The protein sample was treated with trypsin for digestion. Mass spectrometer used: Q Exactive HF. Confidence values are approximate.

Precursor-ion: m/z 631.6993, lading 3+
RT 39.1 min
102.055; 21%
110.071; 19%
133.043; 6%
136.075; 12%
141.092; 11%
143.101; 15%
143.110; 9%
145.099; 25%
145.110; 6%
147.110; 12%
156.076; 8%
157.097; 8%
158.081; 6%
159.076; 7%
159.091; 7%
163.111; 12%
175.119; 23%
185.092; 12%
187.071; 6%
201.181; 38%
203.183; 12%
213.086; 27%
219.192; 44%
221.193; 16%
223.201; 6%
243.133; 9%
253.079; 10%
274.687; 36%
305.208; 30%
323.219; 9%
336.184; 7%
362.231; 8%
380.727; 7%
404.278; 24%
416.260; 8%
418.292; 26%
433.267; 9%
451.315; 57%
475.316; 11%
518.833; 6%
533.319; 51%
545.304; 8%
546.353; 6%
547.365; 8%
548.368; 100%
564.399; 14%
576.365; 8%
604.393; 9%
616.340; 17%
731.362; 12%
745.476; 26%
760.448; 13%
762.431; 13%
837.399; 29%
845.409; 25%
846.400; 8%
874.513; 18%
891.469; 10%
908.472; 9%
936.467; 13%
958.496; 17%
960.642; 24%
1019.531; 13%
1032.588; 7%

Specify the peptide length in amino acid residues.
Residue count: 12.

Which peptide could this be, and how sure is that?
[+304.2054]-VEVLETGTPDPK[+304.2054] (secure, 99%)

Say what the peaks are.
102.055 = immonium E, 274.687 = y2++, 380.727 = y4++, 404.278 = b1, 451.315 = y1, 533.319 = b2, 548.368 = y2, 604.393 = a3, 745.476 = b4, 760.448 = y4, 874.513 = b5, 1032.588 = b7

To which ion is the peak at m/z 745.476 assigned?
At m/z 745.476 the ion is b4, which denotes the first 4 residues (VEVL), charge 1+.